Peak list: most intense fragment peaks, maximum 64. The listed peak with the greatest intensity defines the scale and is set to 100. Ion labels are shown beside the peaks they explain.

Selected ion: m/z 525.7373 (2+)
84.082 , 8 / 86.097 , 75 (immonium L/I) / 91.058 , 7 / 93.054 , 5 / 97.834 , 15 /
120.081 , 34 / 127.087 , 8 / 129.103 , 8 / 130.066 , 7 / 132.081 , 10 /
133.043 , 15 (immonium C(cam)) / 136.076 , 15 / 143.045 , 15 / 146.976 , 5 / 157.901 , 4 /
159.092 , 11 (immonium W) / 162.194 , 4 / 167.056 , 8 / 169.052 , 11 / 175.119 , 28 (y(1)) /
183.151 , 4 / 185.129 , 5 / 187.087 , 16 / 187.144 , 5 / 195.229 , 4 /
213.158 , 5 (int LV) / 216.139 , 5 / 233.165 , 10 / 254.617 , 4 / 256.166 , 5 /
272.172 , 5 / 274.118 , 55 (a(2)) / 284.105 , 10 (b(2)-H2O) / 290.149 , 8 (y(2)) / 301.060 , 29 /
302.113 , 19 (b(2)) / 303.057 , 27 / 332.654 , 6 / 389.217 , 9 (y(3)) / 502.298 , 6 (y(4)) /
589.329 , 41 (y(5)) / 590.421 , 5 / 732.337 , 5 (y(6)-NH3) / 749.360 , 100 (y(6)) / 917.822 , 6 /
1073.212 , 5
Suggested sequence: DWC(+57.02)SLVDR (confidence 0.99)
Mods: carbamidomethylation on C3
Calculated mass: 1049.4600 Da
Precursor mass error: +0.0 ppm
Share of listed intensity explained: 56%
Cleavages seen: 6 of 7
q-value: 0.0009
Residues the ladder does not order: D1-W2

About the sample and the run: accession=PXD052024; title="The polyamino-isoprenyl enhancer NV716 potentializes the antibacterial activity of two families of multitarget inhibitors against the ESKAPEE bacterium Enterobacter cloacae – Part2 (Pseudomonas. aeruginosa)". Origin (species): Pseudomonas aeruginosa BWHPSA046. Sample details: strain: PAO1; material: total cell lysate; extract: streptavidin enrichment of desthiobiotin-clicked proteins. Protease used: trypsin. These spectra were measured on Q Exactive Plus. The software merged each recognised isotope cluster into one peak at charge 1.